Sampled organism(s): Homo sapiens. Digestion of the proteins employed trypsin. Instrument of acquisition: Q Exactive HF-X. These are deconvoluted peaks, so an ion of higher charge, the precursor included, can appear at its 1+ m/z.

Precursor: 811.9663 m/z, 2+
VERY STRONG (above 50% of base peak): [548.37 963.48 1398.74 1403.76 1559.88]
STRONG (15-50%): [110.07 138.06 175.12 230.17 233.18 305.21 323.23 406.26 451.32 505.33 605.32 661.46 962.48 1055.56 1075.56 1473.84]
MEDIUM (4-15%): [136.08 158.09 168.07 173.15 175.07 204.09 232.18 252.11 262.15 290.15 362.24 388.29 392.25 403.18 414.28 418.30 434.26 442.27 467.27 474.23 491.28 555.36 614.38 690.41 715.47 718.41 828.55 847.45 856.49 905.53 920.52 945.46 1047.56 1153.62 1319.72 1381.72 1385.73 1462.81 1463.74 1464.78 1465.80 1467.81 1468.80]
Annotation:
y1: 451.32
y2: 548.37
y3: 661.46
y5: 905.53
b1: 362.24
b2: 491.28
b3: 605.32
b4: 718.41
b5: 847.45
b6: 962.48
b7: 1075.56
b6-NH3: 945.46
a4: 690.41
a7: 1047.56
intact tag: 305.21
Hits:
- [TMTpro]-GENIEDIPK[TMTpro] | secure, 99%
PTMs: a TMTpro tag on the N-terminus and a TMTpro tag on K9; Formula: C59[13C]14H121N13[15N]4O23; Mass error: +0.5 ppm; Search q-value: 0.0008; Protein's organism: Homo sapiens; Stretches of unproven order: none